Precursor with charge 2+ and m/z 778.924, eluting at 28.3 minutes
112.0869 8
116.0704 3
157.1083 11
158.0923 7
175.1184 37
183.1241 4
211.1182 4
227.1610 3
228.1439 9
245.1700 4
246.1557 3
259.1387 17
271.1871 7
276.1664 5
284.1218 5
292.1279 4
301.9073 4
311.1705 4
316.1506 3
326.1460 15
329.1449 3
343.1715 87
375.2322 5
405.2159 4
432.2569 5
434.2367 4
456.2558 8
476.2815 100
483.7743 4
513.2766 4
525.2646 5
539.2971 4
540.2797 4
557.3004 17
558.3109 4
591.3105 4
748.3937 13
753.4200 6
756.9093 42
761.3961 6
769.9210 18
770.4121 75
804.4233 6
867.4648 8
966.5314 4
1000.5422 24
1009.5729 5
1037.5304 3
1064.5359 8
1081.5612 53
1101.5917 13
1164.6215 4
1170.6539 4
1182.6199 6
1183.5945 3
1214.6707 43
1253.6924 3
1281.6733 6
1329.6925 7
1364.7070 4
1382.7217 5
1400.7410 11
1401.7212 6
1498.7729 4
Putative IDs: {"RADITPVNVDTVTR": "secure"}
Modified residues: none; Calculated monoisotopic mass: 1555.8318 Da; Intensity explained: 82%; Bonds covered: 12 of 13; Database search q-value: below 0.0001
Explained peaks: {"476.2815": "y4", "343.1715": "b3", "770.4121": "precursor-17(2+)", "1081.5612": "b10", "1214.6707": "y11", "175.1184": "y1", "1000.5422": "y9", "769.9210": "precursor-18(2+)", "557.3004": "b5", "259.1387": "y2-17", "326.1460": "b3-17", "1101.5917": "y10", "157.1083": "y1-18", "1400.7410": "y13", "228.1439": "b2", "112.0869": "Imm-R-17", "1064.5359": "b10-17", "867.4648": "b8", "456.2558": "b4", "1329.6925": "y12", "158.0923": "y1-17", "1182.6199": "b11", "804.4233": "y7", "1281.6733": "b12", "753.4200": "b7", "1382.7217": "b13", "276.1664": "y2", "375.2322": "y3", "525.2646": "internal PVNVD", "311.1705": "internal PVN", "1364.7070": "b13-18", "591.3105": "y5", "966.5314": "b9", "539.2971": "b5-18", "434.2367": "b8(2+)", "483.7743": "b9(2+)", "211.1182": "b2-17", "540.2797": "b5-17", "316.1506": "internal VDT", "329.1449": "internal NVD"}

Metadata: Cleavage enzyme: trypsin. Instrument: Q Exactive, HCD.